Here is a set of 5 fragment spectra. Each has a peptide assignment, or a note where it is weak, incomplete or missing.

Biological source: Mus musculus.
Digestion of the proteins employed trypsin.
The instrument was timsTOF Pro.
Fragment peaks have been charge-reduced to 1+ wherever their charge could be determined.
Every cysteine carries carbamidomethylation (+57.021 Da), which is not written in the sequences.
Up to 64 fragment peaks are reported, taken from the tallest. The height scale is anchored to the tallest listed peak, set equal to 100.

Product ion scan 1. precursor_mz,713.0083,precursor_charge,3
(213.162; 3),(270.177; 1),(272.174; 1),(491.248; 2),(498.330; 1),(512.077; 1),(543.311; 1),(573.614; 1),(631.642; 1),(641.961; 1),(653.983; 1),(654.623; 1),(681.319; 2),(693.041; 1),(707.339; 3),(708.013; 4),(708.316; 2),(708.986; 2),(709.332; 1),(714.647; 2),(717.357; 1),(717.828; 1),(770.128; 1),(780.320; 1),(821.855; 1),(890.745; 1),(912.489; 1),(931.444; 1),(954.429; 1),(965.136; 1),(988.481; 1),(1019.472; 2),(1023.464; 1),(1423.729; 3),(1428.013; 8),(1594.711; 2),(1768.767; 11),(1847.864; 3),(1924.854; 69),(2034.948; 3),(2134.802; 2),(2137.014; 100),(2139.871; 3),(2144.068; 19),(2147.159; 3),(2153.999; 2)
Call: VIGVSSFHAM[Oxidation]AEQCITDQK (confidence 90%)
Marked peaks:
2137.014	prec
1924.854	y17
1768.767	y15
213.162	b2
707.339	prec-NH3^3
1594.711	y13
491.248	y4
1019.472	y18^2
270.177	b3
543.311	b6
954.429	y17-NH3^2

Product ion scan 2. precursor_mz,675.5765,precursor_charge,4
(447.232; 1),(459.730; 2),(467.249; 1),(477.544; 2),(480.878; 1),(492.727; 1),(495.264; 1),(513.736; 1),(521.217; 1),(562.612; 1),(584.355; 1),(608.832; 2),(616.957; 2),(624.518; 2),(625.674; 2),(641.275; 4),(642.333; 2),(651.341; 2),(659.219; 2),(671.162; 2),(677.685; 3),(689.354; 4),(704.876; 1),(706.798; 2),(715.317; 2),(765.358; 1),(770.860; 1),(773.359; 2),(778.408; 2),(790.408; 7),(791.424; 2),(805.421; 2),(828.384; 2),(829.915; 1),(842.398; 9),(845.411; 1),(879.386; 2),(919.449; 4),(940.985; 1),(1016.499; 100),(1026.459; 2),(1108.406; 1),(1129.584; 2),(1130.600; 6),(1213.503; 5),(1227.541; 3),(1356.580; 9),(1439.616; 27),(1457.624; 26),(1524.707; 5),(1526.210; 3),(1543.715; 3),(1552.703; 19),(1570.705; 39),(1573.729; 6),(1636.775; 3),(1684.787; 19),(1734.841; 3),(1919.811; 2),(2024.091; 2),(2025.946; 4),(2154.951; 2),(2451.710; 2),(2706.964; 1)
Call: FPHLHSCFSGGETLLPETLENWK (confidence 99%)
Marked peaks:
1016.499	y8
1570.705	b14
1439.616	b13-H2O
1457.624	b13
1552.703	b14-H2O
842.398	b15^2
1356.580	b12
790.408	y6
689.354	y5
919.449	y7
1227.541	b11
879.386	b7
1129.584	y9
1026.459	b8
447.232	y3
513.736	b8^2
495.264	b4

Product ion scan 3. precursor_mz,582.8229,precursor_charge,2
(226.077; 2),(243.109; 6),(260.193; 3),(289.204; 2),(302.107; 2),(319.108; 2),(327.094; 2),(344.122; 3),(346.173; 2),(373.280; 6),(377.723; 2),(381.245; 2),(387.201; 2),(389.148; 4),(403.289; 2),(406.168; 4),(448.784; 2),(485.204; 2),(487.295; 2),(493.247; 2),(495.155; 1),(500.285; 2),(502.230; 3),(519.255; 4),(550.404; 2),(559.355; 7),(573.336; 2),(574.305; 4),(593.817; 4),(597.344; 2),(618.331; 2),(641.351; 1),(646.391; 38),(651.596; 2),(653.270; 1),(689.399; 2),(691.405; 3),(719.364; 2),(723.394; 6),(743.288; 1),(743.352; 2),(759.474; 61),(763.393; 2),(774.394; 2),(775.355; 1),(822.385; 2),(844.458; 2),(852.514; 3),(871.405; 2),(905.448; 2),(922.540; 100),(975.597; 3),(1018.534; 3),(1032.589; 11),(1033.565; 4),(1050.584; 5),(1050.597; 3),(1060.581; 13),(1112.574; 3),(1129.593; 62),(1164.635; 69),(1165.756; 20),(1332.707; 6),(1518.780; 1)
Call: NQYLSWLIK (confidence 99%)
Marked peaks:
922.540	y7
1164.635	prec
759.474	y6
646.391	y5
1032.589	y8-H2O
559.355	y4
243.109	b2
373.280	y3
574.305	prec-NH3^2
406.168	b3
389.148	b3-NH3
1033.565	y8-NH3
519.255	b4
1018.534	b8
502.230	b4-NH3
1050.597	y8
260.193	y2
905.448	b7
500.285	int. LSWL
387.201	int. LSW

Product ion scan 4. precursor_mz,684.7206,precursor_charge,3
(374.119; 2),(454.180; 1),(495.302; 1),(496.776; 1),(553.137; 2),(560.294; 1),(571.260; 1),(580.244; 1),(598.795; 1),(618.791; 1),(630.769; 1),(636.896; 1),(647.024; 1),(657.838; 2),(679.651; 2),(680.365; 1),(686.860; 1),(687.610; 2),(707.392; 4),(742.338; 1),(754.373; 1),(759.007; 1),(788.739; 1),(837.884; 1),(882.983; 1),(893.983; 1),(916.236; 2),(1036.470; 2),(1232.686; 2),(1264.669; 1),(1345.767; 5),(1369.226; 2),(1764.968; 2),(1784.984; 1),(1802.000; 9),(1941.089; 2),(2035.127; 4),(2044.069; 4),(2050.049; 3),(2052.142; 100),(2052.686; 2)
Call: IHQVELIHYVLGPQHLR (confidence 90%)
Marked peaks:
1802.000	y15
1345.767	b11
707.392	y6
1232.686	b10
1764.968	b15
647.024	y16^3
1784.984	y15-NH3
882.983	b15^2

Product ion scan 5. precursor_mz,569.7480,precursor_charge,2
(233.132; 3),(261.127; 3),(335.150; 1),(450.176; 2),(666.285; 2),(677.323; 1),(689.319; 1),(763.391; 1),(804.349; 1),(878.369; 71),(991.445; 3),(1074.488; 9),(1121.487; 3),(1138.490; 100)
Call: unknown